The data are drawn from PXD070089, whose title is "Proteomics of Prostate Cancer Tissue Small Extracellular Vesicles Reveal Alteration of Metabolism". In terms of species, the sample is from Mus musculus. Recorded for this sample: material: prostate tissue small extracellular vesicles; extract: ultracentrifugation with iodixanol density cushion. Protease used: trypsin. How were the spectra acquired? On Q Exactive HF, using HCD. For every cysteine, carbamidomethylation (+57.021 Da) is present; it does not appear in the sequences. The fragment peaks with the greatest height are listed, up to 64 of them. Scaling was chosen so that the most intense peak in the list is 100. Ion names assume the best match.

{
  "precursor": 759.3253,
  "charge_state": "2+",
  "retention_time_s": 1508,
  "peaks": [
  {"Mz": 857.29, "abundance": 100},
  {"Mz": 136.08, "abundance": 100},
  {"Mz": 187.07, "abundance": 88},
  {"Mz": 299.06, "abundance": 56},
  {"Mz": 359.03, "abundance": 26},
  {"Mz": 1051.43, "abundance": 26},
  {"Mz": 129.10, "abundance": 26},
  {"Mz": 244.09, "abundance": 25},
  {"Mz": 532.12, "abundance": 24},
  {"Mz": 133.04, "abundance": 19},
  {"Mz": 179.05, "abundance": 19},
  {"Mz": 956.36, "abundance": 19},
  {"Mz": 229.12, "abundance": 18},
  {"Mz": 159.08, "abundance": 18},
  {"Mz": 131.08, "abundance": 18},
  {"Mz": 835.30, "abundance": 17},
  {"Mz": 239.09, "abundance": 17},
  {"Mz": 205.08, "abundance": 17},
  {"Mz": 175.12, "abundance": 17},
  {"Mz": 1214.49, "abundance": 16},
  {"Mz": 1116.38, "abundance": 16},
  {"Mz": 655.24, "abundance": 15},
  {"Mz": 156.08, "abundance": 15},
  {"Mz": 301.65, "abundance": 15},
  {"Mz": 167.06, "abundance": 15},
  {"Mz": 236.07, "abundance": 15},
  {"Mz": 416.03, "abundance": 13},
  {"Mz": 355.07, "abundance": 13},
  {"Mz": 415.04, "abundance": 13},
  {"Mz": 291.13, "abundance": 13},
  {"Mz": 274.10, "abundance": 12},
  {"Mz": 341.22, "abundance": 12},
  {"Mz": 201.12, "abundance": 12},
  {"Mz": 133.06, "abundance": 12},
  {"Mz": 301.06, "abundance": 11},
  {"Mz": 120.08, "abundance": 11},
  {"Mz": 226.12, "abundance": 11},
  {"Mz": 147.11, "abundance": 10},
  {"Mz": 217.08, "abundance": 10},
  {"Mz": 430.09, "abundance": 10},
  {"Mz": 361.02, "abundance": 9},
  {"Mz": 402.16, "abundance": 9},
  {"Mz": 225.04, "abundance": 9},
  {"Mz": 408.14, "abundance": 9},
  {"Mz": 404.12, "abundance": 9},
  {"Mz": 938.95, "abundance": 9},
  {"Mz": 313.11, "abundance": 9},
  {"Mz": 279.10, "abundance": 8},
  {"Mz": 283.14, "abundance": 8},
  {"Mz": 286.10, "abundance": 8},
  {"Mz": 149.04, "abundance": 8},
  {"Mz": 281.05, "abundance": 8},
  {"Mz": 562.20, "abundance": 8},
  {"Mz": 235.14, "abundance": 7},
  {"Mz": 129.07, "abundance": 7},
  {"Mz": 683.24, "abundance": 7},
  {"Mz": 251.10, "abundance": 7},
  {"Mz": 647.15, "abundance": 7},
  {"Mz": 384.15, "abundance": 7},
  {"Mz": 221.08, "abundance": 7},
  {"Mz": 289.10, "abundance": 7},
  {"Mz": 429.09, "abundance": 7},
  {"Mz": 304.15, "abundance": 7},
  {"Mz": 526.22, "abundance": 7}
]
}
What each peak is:
y2 205.08
y3 304.15
b9 1051.43
b9++ 526.22
b10 1214.49
y2-H2O 187.07
b2-NH3 226.12
internal DQGT 402.16
internal YED 408.14
imm Y 136.08
Top candidate: NKDQGTYEDYVEG
Chance of being right: 60%